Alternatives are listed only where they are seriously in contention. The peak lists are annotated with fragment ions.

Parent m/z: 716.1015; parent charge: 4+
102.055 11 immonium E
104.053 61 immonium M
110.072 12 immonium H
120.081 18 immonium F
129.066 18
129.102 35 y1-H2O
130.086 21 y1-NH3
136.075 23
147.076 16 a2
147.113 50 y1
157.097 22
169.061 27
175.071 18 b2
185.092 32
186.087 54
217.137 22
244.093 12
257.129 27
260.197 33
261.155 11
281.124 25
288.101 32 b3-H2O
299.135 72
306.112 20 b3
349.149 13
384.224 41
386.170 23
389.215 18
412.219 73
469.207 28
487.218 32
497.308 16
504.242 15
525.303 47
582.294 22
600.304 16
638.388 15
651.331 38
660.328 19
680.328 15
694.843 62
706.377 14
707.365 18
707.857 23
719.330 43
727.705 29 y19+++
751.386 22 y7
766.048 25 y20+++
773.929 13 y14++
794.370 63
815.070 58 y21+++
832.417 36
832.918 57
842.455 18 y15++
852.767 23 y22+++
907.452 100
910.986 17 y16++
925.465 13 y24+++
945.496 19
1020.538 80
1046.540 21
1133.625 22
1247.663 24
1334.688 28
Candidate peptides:
  SSMLFDTMQHHLALNRDLTTSSVEK	90%
PTMs: none
Calculated monoisotopic mass: 2860.3848 Da
Error: -2.7 ppm
Bonds covered: 11 of 24
Protein: Microtubule-associated protein 1B (Map1b, P14873)

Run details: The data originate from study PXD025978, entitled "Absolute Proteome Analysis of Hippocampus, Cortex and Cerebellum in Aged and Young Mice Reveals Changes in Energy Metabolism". organism=Mus musculus. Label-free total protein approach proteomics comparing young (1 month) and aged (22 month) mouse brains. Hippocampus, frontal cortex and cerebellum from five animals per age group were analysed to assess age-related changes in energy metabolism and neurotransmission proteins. Experimental condition: strain: C57BL/10J; extract: SDS lysate, MED FASP LysC and trypsin digest. The sample was digested using trypsin. The mass spectrometer used was Q Exactive HF, with HCD as the fragmentation method.